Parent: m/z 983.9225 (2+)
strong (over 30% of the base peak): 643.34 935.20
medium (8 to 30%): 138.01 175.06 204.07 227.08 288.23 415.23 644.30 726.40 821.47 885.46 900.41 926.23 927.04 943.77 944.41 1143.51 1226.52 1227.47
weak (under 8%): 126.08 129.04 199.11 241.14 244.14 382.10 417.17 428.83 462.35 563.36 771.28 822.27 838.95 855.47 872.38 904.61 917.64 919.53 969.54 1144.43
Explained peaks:
mz,ion
129.04,a1
175.06,y1
288.23,y2
415.23,b3
417.17,y3
643.34,y5
726.40,y6-98
771.28,b7
872.38,a8
900.41,b8
935.20,p-98(2+)
969.54,y9-98
1143.51,b11
1144.43,b11 M+1
1226.52,b12-98
1227.47,b12-98 M+1
ID: REEGEAVEAGDT(ph)PEELR, probability 0.99
Modified residues: phosphorylation on T12; Calculated mass: 1965.8317 Da; Bond coverage: 8 of 16; From protein: Tyrosine-protein phosphatase non-receptor type 23 (Ptpn23, Q6PB44); Organism: Mus musculus; Neutral mass: 1965.830 Da; Residues whose order the peaks leave open: R1-E3, G4-V7, A9-D11, P13-E14

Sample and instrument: In terms of species, the sample is from Mus musculus. Measured on Orbitrap Fusion Lumos. Low-resolution MS/MS; allow 0.5 m/z on fragment masses.